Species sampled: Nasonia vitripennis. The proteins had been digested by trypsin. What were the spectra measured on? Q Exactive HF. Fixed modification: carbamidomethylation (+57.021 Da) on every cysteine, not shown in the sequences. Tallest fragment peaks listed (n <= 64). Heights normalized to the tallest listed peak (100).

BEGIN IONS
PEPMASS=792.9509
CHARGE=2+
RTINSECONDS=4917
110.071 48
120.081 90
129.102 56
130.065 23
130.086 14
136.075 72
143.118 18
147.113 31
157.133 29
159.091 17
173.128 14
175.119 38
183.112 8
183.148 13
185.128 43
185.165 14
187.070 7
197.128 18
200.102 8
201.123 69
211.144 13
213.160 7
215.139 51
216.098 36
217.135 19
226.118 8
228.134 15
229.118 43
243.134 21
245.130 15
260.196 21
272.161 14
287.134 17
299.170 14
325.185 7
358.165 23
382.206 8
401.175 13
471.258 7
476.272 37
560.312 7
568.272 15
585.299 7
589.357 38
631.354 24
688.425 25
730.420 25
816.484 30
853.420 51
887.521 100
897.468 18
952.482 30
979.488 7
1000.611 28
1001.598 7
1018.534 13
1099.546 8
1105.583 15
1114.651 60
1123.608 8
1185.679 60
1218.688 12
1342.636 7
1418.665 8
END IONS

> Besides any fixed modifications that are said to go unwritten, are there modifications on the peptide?
No, nothing to report.

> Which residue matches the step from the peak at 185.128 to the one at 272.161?
Measured gap 87.033 versus residue mass 87.032: a match to serine (S).

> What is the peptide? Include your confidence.
LASQANIAQVLSELK
Match confidence: high, 99%

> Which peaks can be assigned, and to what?
129.102 -> y1-H2O, 130.086 -> y1-NH3, 147.113 -> y1, 157.133 -> a2, 185.128 -> b2, 260.196 -> y2, 272.161 -> b3, 287.134 -> int ASQ, 299.170 -> int ANI, 382.206 -> b4-H2O, 471.258 -> b5, 476.272 -> y4, 568.272 -> b6-NH3, 585.299 -> b6, 589.357 -> y5, 688.425 -> y6, 816.484 -> y7, 887.521 -> y8, 1000.611 -> y9, 1114.651 -> y10, 1185.679 -> y11

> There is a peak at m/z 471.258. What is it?
That peak, m/z 471.258, is b5: the first 5 residues (LASQA), charge 1+.

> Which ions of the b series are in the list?
b2, b3, b5 and b6.

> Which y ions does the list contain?
y1, y2, y4, y5, y6, y7, y8, y9, y10 and y11.